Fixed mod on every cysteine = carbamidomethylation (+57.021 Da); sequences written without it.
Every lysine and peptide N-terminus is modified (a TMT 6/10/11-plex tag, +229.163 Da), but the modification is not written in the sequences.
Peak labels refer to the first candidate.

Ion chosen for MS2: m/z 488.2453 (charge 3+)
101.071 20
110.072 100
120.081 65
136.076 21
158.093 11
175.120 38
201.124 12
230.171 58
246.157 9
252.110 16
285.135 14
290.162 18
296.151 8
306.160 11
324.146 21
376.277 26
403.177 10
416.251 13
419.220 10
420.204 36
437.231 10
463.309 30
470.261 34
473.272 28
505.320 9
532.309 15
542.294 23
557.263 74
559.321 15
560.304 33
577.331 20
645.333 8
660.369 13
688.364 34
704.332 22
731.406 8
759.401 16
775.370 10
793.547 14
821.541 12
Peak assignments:
101.071  imm Q
110.072  imm H
120.081  imm F
158.093  y(1)-NH3
175.120  y(1)
230.171  tag ion
252.110  internal HN
285.135  internal FH
306.160  y(2)
403.177  y(3)-NH3
416.251  b(1)
420.204  y(3)
473.272  b(2)
532.309  a(3)
542.294  b(3)-H2O
557.263  y(4)
560.304  b(3)
660.369  a(4)
688.364  b(4)
704.332  y(5)
731.406  a(5)
759.401  b(5)
775.370  y(6)
Suggested sequence: WGSQAFHNMR
Est. probability: 0.99
Elemental formula: C62[13C]4H96N19[15N]O16S
Theoretical neutral mass: 1461.7138 Da
Precursor error: +0.2 ppm
Explained intensity: 71%
Backbone bonds with an ion: 9 of 9
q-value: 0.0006
Protein match: Cytoplasmic aconitate hydratase (ACO1, P21399)
Species: Homo sapiens
Observed mass: 1461.714 Da
Order not fixed by the main ion series: none

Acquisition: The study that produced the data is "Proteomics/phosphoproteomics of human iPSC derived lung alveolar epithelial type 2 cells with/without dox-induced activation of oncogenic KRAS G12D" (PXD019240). Source species: Homo sapiens. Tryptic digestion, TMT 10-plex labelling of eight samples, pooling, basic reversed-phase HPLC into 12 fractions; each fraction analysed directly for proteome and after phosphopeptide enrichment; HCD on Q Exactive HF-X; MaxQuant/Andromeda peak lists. Recorded for this sample: strain: iPSC line with NKX2-1 GFP and SFTPC tdTomato reporters; material: iPSC-derived alveolar epithelial type 2 cells; genotype: doxycycline-inducible KRAS G12D in AAVS1; extract: whole proteome; tmt mix: doxycycline vs vehicle. The proteins had been digested by trypsin. Data acquired on Q Exactive HF-X. These are deconvoluted peaks, so an ion of higher charge, the precursor included, can appear at its 1+ m/z.